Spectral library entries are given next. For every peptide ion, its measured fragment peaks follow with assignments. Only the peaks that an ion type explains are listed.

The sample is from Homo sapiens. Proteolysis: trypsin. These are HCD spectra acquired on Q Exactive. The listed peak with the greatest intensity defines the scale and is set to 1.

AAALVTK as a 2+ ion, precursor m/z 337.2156
602.3872	0.18 "y6"
531.3547	0.18 "y5"
347.2293	0.18 "y3"
248.1607	0.54 "y2"
147.1132	0.14 "y1"
143.0819	0.66 "b2"
129.1029	0.19 "y1-H2O"
115.0873	1.00 "a2"
72.0818	0.14 "immonium V"
Match confidence: 99%

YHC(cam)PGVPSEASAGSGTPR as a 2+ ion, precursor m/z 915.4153
1529.7018	0.33 "y16"
1512.6691	0.03 "y16-NH3"
1369.6726	1.00 "y15"
1352.6409	0.02 "y15-NH3"
1351.6654	0.03 "y15-H2O"
1272.6149	0.08 "y14"
1215.5804	0.03 "y13"
1116.5294	0.97 "y12"
1099.5013	0.03 "y12-NH3"
1098.5125	0.04 "y12-H2O"
1019.4714	0.01 "y11"
932.4501	0.01 "y10"
833.8861	0.05 "y17^2"
803.4032	0.06 "y9"
765.3548	0.06 "y16^2"
756.3463	0.01 "y16-H2O^2"
732.3577	0.01 "y8"
714.3029	0.20 "b6"
686.3110	0.07 "a6"
685.3391	0.02 "y15^2"
645.3338	0.01 "y7"
615.2357	0.02 "b5"
558.7704	0.02 "y12^2"
461.1600	0.77 "b3"
443.1496	0.01 "b3-H2O"
433.1699	0.01 "a3"
414.1804	0.10 "int(C(cam)PGV)"
315.1124	0.11 "int(C(cam)PG)"
301.1295	0.70 "b2"
298.0978	0.09 "int(HC(cam))"
273.1348	0.10 "a2"
272.1731	0.02 "y2"
Match confidence: 99%